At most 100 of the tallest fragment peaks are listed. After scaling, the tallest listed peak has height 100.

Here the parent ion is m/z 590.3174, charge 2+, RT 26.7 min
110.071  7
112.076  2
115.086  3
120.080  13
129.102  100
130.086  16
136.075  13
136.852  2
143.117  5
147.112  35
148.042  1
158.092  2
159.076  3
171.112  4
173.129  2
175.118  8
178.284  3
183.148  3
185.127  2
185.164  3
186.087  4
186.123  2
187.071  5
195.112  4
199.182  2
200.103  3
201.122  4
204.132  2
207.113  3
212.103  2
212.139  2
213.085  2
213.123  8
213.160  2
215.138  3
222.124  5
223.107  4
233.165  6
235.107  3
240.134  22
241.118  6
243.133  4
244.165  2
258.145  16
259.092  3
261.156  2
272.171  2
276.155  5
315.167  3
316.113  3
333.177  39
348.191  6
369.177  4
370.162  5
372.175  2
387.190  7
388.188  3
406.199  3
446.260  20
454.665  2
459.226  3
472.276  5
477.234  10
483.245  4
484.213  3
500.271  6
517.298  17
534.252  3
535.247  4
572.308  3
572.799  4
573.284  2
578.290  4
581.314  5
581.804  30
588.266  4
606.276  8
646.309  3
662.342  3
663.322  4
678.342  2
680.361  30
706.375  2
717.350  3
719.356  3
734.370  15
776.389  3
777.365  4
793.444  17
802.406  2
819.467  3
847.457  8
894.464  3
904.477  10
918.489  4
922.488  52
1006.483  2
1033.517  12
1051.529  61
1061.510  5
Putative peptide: KEEIYAIGEK [99%]
Elemental formula: C53H86N12O18 | Monoisotopic mass: 1178.6183 Da | Backbone bonds with an ion: 9 of 9 | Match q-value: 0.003 | Precursor neutral mass: 1178.620 Da | Peptide ends: one end was not made by the enzyme | Order taken from the database: none
What each peak is: y1-H2O = 129.102; y1-NH3 = 130.086; immonium Y = 136.075; internal IG-CO = 143.117; y1 = 147.112; internal GE-CO = 159.076; internal IG = 171.112; internal AI = 185.127; internal GE = 187.071; internal YA-CO = 207.113; internal EI-CO = 215.138; internal YA = 235.107; b2-H2O = 240.134; b2-NH3 = 241.118; internal EI = 243.133; b2 = 258.145; internal EE = 259.092; y2 = 276.155; y3-H2O = 315.167; y3 = 333.177; internal IYA = 348.191; b3-H2O = 369.177; b3-NH3 = 370.162; internal EEI = 372.175; b3 = 387.190; internal EIY-H2O = 388.188; internal EIY = 406.199; y4 = 446.260; a4 = 472.276; internal EIYA = 477.234; b4-NH3 = 483.245; b4 = 500.271; y5 = 517.298; precursor-H2O^2 = 581.314; precursor-NH3^2 = 581.804; b5-NH3 = 646.309; y6 = 680.361; a6 = 706.375; b6-NH3 = 717.350; b6 = 734.370; y7 = 793.444; b7 = 847.457; b8 = 904.477; y8 = 922.488; b9 = 1033.517; y9 = 1051.529

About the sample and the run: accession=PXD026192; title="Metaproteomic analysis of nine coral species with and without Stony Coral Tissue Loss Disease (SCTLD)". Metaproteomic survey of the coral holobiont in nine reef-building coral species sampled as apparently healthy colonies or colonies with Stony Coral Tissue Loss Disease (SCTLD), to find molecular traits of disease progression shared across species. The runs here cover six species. Sample conditions: organism: Meandrina meandrites; material: coral nubbin (tissue with skeleton). The protein sample was treated with trypsin for digestion. Data acquired on Orbitrap Fusion Lumos.